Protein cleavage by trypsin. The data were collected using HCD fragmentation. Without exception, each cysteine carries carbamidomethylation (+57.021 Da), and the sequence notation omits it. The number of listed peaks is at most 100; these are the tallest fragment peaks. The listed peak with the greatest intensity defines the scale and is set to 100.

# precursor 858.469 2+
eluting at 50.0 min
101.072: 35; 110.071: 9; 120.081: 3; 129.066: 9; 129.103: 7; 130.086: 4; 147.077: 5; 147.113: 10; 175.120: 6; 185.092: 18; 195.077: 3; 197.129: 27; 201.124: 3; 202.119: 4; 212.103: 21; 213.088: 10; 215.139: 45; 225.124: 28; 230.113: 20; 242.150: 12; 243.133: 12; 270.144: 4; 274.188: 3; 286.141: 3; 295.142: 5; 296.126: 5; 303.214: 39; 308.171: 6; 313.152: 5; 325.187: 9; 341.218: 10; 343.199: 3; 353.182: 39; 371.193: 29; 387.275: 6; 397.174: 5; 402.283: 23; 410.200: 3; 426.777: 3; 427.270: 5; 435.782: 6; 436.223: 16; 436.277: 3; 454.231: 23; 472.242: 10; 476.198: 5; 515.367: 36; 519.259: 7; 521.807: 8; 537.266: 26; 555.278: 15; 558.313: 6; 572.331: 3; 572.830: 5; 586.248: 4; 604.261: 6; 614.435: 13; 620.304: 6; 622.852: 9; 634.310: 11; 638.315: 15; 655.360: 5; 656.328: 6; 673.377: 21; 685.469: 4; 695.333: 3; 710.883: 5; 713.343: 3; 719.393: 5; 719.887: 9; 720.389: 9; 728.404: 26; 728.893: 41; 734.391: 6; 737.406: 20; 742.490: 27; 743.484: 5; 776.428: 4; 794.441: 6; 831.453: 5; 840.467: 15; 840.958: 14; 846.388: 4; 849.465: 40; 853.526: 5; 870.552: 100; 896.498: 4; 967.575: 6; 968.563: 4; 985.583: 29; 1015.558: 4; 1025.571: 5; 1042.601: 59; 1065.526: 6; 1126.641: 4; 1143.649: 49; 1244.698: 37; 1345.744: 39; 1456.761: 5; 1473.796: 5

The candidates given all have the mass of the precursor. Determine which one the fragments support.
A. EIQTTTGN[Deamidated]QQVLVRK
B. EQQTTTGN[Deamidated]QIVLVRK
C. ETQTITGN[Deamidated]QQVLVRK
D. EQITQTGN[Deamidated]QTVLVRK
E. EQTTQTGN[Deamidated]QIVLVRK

Best fit: A
Matched b and y ions stand at 23 for A, 5 for B, 14 for C, 11 for D and 5 for E.

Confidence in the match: 99%
Explained peaks: 101.072 (immonium Q); 129.103 (y1-H2O); 130.086 (y1-NH3); 147.113 (y1); 202.119 (int QT-CO); 212.103 (int QT-H2O); 215.139 (a2); 225.124 (b2-H2O); 230.113 (int QT); 242.150 (int IQ); 243.133 (b2); 303.214 (y2); 341.218 (int QVL); 343.199 (a3); 353.182 (b3-H2O); 371.193 (b3); 402.283 (y3); 427.270 (y7-NH3++); 435.782 (y7++); 454.231 (b4-H2O); 472.242 (b4); 515.367 (y4); 521.807 (y9++); 555.278 (b5-H2O); 572.331 (y10++); 614.435 (y5); 622.852 (y11++); 656.328 (b6-H2O); 673.377 (y12++); 713.343 (b7-H2O); 728.404 (y13-H2O++); 728.893 (y13-NH3++); 737.406 (y13++); 742.490 (y6); 846.388 (b8); 849.465 (precursor-H2O++); 853.526 (y7-NH3); 870.552 (y7); 968.563 (y8-NH3); 985.583 (y8); 1025.571 (y9-NH3); 1042.601 (y9); 1143.649 (y10); 1244.698 (y11); 1345.744 (y12); 1473.796 (y13)